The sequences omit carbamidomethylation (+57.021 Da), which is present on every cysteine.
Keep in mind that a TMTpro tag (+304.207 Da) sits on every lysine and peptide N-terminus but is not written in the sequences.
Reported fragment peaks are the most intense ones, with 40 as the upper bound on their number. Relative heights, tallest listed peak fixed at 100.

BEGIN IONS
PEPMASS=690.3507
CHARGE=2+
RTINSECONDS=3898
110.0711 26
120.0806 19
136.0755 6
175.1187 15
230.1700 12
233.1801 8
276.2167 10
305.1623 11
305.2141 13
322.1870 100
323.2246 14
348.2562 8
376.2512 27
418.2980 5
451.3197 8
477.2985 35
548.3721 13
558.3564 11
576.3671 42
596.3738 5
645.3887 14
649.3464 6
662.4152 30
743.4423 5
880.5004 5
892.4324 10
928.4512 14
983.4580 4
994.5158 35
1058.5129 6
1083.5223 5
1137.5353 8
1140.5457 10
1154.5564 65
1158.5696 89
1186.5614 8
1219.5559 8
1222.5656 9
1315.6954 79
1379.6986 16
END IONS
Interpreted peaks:
| m/z | ion |
|---|---|
| 322.1870 | y2 |
| 994.5158 | b7-CH4SO |
| 120.0806 | imm(F) |
| 1379.6986 | precursor |
| 175.1187 | y1 |
| 645.3887 | b4-CH4SO |
| 928.4512 | y8 |
| 305.2141 | whole tag |
| 305.1623 | y2-NH3 |
| 1058.5129 | b7 |
Ranking: {"M[+15.9949]GSISFDFR": "90%"}
Formula: C55[13C]7H95N13[15N]2O18S
Calculated monoisotopic mass: 1378.6876 Da
Explained intensity: 30%
Cleavages seen: 3 of 8
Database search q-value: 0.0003
Measured neutral mass: 1378.687 Da

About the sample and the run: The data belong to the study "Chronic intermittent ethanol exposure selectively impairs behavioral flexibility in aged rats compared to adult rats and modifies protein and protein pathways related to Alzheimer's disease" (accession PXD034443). The sample is from Rattus norvegicus. Experimental condition: material: hippocampus; time: aged (70 weeks old at start); tmt mix: ethanol gavage and water gavage rats; fraction: 17. Digestion enzyme: trypsin. Instrument | Q Exactive HF.